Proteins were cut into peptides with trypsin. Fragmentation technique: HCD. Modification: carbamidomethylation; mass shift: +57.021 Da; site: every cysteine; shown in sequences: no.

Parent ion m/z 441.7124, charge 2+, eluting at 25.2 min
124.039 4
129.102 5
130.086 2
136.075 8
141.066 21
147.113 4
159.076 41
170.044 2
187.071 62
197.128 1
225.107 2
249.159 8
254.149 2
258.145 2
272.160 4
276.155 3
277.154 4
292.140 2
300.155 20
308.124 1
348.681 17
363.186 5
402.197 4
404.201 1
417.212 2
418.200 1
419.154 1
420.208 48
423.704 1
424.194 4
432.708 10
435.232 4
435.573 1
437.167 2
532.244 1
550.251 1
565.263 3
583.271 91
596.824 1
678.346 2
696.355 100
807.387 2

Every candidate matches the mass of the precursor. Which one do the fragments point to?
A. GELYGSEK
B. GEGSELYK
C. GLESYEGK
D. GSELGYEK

A, peptide GELYGSEK. Compare the matched b and y ions: 10 for A, 4 for B, 5 for C and 2 for D.

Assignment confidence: 0.99
Identified fragments:
129.102: y1-H2O
130.086: y1-NH3
136.075: immonium Y
147.113: y1
159.076: a2
187.071: b2
249.159: int. LY-CO
258.145: y2-H2O
272.160: a3
276.155: y2
277.154: int. LY
292.140: y5²⁺
300.155: b3
308.124: int. YGS
348.681: y6²⁺
363.186: y3
402.197: y4-H2O
404.201: y7-H2O²⁺
420.208: y4
432.708: p-H2O²⁺
437.167: int. YGSE
565.263: y5-H2O
583.271: y5
678.346: y6-H2O
696.355: y6
807.387: y7-H2O